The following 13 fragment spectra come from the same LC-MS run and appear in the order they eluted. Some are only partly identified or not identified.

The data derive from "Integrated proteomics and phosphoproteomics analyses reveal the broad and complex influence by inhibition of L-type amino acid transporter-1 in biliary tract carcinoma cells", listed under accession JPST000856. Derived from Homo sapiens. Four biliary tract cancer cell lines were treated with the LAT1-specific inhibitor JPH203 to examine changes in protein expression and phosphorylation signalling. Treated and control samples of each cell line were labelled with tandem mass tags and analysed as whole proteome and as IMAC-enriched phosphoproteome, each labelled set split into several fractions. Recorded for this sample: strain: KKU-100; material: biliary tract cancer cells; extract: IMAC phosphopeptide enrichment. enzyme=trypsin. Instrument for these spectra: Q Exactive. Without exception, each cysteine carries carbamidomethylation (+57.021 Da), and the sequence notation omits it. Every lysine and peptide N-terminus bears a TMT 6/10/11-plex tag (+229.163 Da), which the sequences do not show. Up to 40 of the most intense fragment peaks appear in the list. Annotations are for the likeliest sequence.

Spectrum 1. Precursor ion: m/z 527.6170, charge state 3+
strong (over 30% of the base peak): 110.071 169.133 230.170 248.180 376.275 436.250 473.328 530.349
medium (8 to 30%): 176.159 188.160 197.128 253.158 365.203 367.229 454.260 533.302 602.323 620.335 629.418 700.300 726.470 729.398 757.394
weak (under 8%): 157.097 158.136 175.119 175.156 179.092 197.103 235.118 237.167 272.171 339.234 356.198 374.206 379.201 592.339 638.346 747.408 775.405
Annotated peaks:
- 110.071: imm(H)
- 157.097: int VG
- 169.133: int PV-28
- 197.128: int PV
- 230.170: intact tag
- 235.118: int HP
- 237.167: y2(2+)
- 339.234: a1
- 367.229: b1
- 376.275: y1
- 379.201: b5-98(2+)
- 436.250: b2-98
- 473.328: y2
- 530.349: y3
- 533.302: b3-98
- 620.335: b4-98
- 629.418: y4
- 700.300: b4-18
- 726.470: y5
- 757.394: b5-98
Ranked matches:
1) HS[Phospho]PSHPVGPK - 75%
2) HSPS[Phospho]HPVGPK - 20%
Localization is not certain.

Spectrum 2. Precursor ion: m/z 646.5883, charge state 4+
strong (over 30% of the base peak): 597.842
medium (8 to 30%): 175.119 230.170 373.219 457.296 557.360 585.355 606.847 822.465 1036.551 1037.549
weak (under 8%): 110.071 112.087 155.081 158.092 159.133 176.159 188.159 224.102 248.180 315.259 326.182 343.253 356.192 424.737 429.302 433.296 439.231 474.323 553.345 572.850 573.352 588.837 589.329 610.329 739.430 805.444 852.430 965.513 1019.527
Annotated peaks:
- 110.071: imm(H)
- 112.087: imm(R-17)
- 158.092: y1-17
- 175.119: y1
- 230.170: intact tag
- 326.182: y3-17
- 553.345: y5
- 572.850: y11(2+)
- 573.352: y11(2+) 13C
Ranked matches:
1) HRDTHPGSPGS[Phospho]PGPALRPLPAR at M+1 - 25%
2) HRDTHPGS[Phospho]PGSPGPALRPLPAR at M+1 - 20%
3) HRDT[Phospho]HPGSPGSPGPALRPLPAR at M+1 - 10%
Localization is not certain.

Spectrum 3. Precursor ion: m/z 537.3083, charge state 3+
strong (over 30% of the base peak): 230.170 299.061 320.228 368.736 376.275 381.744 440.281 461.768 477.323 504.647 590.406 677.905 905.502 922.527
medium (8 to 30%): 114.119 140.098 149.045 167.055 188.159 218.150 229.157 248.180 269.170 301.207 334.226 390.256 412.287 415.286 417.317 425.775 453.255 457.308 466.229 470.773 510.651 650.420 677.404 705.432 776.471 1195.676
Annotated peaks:
- 229.157: b2(2+)
- 230.170: intact tag
- 269.170: b3-17(2+)
- 301.207: b1
- 334.226: b4(2+)
- 368.736: b5-98(2+)
- 376.275: y1
- 440.281: b2-17
- 457.308: b2
- 461.768: b7-98(2+)
- 477.323: y2
- 504.647: parent-98(3+)
- 590.406: y3
- 650.420: b4-17
- 705.432: y4
- 776.471: y5
- 922.527: b7-98
Ranked matches:
1) ARPLS[Phospho]ADLTK - 99%
Formula: C62[13C]8H123N16[15N]2O22P
Intensity explained: 56%

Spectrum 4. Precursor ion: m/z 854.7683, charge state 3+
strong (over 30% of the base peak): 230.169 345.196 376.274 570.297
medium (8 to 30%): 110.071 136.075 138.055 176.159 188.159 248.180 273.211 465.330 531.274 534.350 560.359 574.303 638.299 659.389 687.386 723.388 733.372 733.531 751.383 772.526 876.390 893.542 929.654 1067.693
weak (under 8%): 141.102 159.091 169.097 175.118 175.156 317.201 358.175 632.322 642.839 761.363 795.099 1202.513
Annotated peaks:
- 159.091: imm(W)
- 230.169: intact tag
- 317.201: a1
- 345.196: b1
- 376.274: y1
- 465.330: y4(2+)
- 531.274: b2
- 733.531: y2
- 929.654: y4
Ranked matches:
1) N[Deamidated]WT[Phospho]EDM[Oxidation]EGGISSPVKK - 50%

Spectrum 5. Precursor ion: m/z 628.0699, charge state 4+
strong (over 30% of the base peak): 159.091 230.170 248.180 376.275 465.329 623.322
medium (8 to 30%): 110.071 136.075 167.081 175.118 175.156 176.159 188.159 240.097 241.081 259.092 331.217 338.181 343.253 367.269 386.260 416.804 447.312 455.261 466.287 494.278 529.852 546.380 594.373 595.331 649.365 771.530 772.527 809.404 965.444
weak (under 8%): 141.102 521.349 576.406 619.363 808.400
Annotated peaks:
- 136.075: imm(Y)
- 159.091: imm(W)
- 230.170: intact tag
- 241.081: int EE-18
- 259.092: int EE
- 331.217: b1
- 367.269: y2(2+)
- 376.275: y1
- 416.804: y3(2+)
- 465.329: y4(2+)
- 466.287: a2
- 494.278: b2
- 529.852: y5(2+)
- 594.373: y6(2+)
- 595.331: a3
- 623.322: b3
- 809.404: b4
Ranked matches:
1) TYEWS[Phospho]SEEEEPVKK at M+1 - 50%
2) TYEWSS[Phospho]EEEEPVKK at M+1 - 45%
Localization is not certain.

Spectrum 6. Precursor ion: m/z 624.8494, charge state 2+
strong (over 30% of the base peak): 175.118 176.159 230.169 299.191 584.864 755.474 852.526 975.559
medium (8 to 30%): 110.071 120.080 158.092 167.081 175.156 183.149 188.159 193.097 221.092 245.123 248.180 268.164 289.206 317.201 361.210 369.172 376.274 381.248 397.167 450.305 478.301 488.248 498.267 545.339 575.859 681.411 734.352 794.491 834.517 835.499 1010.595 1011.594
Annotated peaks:
- 158.092: y1-17
- 175.118: y1
- 230.169: intact tag
- 245.123: y2-17
- 268.164: int PLG
- 369.172: a1
- 381.248: int PLGL
- 397.167: b1
- 478.301: int PPLGL
- 545.339: y5
- 575.859: parent-98(2+)
- 755.474: y7
- 834.517: y8-18
- 835.499: y8-17
- 852.526: y8
Ranked matches:
1) S[Phospho]PPLGLISR - 99%
Formula: C50[13C]4H95N13[15N]O17P
Intensity explained: 44%

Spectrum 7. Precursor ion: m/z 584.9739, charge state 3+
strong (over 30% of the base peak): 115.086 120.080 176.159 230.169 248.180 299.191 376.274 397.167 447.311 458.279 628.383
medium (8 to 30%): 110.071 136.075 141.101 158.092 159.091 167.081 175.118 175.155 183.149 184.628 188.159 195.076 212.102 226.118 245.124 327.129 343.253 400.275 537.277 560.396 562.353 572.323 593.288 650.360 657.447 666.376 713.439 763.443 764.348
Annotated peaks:
- 120.080: imm(F)
- 158.092: y1-17
- 175.118: y1
- 230.169: intact tag
- 245.124: y2-17
- 397.167: b1
- 537.277: y4
- 593.288: b3
- 650.360: y5
- 666.376: b5-98
- 763.443: y6
- 764.348: b5
Ranked matches:
1) S[Phospho]PVGNPQLIQFSR at M+1 - 98%
Formula: C72[13C]4H124N20[15N]O24P
Intensity explained: 31%

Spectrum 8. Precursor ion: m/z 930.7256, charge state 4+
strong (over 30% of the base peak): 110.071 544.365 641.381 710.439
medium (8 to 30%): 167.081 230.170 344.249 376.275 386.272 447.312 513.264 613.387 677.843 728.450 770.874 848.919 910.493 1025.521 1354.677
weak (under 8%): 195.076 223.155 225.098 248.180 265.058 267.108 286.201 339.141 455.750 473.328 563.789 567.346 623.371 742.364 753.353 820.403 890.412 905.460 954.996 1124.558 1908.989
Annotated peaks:
- 110.071: imm(H)
- 225.098: int HS
- 230.170: intact tag
- 265.058: int PS[Phospho]
- 267.108: int EH
- 339.141: int HSN
- 376.275: y1
- 386.272: b1
- 447.312: y2
- 455.750: b6(2+)
- 513.264: b7(2+)
- 544.365: y3
- 563.789: b8(2+)
- 567.346: b3-17
- 613.387: y4-98
- 677.843: b10(2+)
- 710.439: y5-98
- 742.364: b11(2+)
- 770.874: b12(2+)
- 820.403: b13(2+)
- 848.919: b14(2+)
- 905.460: b15(2+)
- 910.493: b6
- 954.996: b16(2+)
- 1025.521: b7
- 1354.677: b10
- 1908.989: b16
Ranked matches:
1) RPTPNDDTLDEGVGLVHSNIATEHIPS[Phospho]PAK at M+1 - 80%
2) RPTPNDDTLDEGVGLVHSN[Deamidated]IAT[Phospho]EHIPSPAK - 10%
3) RPTPNDDTLDEGVGLVHS[Phospho]NIATEHIPSPAK at M+1 - 5%
4) RPTPNDDTLDEGVGLVHSNIAT[Phospho]EHIPSPAK at M+1 - 5%

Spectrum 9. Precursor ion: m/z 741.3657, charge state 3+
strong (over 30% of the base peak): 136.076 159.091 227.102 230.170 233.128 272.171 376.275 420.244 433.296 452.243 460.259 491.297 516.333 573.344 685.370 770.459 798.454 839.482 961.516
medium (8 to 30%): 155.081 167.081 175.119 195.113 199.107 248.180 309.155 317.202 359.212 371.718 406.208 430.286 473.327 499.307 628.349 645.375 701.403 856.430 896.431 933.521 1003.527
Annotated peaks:
- 136.076: imm(Y)
- 230.170: intact tag
- 317.202: b1
- 376.275: y1
- 420.244: y6-64(2+)
- 430.286: b2
- 433.296: y2
- 452.243: y6(2+)
- 499.307: b3-98
- 516.333: y3-64
- 628.349: b4-98
- 645.375: y4-64
- 685.370: b5-98
- 798.454: b6-98
- 839.482: y6-64
- 896.431: b6
- 961.516: b7-98
Ranked matches:
1) SLS[Phospho]EGLYPYPPEM[Oxidation]GK - 99%
Formula: C92[13C]8H155N18[15N]2O32PS
Intensity explained: 51%

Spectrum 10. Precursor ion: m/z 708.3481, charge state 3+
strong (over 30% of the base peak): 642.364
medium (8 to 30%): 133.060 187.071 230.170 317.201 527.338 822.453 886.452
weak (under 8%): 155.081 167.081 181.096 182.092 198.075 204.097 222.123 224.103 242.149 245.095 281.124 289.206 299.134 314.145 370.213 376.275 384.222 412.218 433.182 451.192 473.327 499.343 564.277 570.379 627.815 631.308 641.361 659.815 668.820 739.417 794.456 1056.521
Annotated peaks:
- 133.060: y1
- 155.081: int PG
- 187.071: y2-17
- 204.097: y2
- 230.170: intact tag
- 242.149: int LQ
- 245.095: int PM[Oxidation]
- 289.206: a1
- 299.134: int PGSG
- 314.145: y3-18
- 317.201: b1
- 412.218: int PGSGL
- 499.343: a3
- 527.338: b3
- 642.364: b4
- 739.417: b5
- 822.453: b6-64
- 886.452: b6
- 1056.521: b8-98
Ranked matches:
1) SPLDPM[Oxidation]TS[Phospho]PGSGLILQAN - 70%
2) SPLDPM[Oxidation]T[Phospho]SPGSGLILQAN - 10%
3) SPLDPM[Oxidation]TSPGS[Phospho]GLILQAN - 10%
Localization is not certain.

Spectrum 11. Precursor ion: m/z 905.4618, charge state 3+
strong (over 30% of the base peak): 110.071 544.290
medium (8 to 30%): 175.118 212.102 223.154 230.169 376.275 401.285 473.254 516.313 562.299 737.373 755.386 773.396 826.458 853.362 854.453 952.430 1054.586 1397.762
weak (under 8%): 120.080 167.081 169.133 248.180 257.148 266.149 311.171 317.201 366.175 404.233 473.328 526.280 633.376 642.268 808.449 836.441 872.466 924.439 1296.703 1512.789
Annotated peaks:
- 110.071: imm(H)
- 175.118: y1
- 212.102: int PN
- 230.169: intact tag
- 311.171: int PNV
- 317.201: b1
- 401.285: y3
- 404.233: b2
- 473.254: b3-98
- 516.313: y4
- 544.290: b4-98
- 642.268: b4
- 755.386: b6-98
- 853.362: b6
- 854.453: b7-98
- 872.466: parent-98(3+)
- 924.439: a7
- 952.430: b7
- 1054.586: y9
- 1296.703: y11
- 1397.762: y12
Ranked matches:
1) SSS[Phospho]APNVHINTIEPVNIDDLIR at M+1 - 95%
Formula: C111[13C]4H191N31[15N]O41P
Intensity explained: 73%

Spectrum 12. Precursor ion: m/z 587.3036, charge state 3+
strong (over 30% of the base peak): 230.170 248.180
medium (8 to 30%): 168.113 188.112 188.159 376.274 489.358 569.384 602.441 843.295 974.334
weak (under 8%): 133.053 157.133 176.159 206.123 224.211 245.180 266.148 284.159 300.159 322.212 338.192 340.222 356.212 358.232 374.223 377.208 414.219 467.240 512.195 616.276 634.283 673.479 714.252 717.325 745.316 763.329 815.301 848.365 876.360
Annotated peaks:
- 230.170: intact tag
- 245.180: y2(2+)
- 376.274: y1
- 414.219: b2-98
- 489.358: y2
- 512.195: b2
- 602.441: y3
- 616.276: b4-98
- 673.479: y4
- 714.252: b4
- 745.316: b5-98
- 815.301: a5
- 843.295: b5
- 876.360: b6-98
- 974.334: b6
Ranked matches:
1) S[Phospho]DSDEMLAILK - 80%
2) SDS[Phospho]DEMLAILK - 15%
Localization is not certain.

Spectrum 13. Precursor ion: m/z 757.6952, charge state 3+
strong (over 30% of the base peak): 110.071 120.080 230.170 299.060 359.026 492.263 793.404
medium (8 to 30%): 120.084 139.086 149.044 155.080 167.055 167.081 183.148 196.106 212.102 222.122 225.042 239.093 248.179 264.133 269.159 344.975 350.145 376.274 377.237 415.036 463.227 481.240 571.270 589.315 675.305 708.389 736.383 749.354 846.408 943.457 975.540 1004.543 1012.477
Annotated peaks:
- 110.071: imm(H)
- 120.080: imm(F)
- 155.080: int GP
- 212.102: int PN
- 230.170: intact tag
- 269.159: y2
- 350.145: int PDH
- 377.237: b1
- 463.227: y4-18
- 481.240: y4
- 492.263: b2
- 589.315: b3
- 675.305: y6-17
- 708.389: a4
- 736.383: b4
- 749.354: y7
- 793.404: b5
- 846.408: y8
- 943.457: y9
- 1012.477: y10-98
Ranked matches:
1) FDPFGPIGTS[Phospho]PPGPNPDHL - 90%
2) FDPFGPIGT[Phospho]SPPGPNPDHL - 10%
Localization is not certain.
Formula: C99[13C]4H149N23[15N]O32P
Intensity explained: 61%